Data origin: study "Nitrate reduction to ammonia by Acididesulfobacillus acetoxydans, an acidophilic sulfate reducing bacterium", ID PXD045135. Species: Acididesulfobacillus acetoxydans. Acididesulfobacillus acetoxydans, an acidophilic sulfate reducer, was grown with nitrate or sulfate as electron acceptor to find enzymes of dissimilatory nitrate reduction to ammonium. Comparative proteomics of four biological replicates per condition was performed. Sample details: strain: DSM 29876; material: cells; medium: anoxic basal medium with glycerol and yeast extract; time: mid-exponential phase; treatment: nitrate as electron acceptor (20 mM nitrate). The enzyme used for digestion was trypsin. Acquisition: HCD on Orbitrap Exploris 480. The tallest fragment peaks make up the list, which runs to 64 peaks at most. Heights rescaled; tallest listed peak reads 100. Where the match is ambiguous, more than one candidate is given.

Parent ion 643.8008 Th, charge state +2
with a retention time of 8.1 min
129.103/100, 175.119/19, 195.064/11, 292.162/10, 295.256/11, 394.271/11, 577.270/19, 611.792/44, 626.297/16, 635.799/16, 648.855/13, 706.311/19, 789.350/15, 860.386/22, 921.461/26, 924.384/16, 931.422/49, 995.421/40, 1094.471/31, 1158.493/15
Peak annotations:
* 175.119 = y1 +R
* 577.270 = y5
* 706.311 = y6 +E
* 924.384 = y8 +AM(ox)
* 995.421 = y9 +A
* 1158.493 = y10 +Y
* 292.162 = b2 +KY
* 789.350 = y7-CH4SO
* 860.386 = y8-CH4SO
* 931.422 = y9-CH4SO
* 1094.471 = b10-H2O
* 611.792 = precursor-CH4SO^2+
Sequence: KYAAM(ox)EAEMAR
Confidence in the match: 98%
PTMs: oxidation on M5
Elemental formula: C53H87N15O18S2
Matched intensity: 60%
Backbone bonds with an ion: 6 of 10
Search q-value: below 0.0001
From protein: Formiminotransferase-cyclodeaminase protein (DEACI_0866, A0A8S0WLW6)
Observed mass: 1285.587 Da
Residues whose order the peaks leave open: A4-M5, A7-A10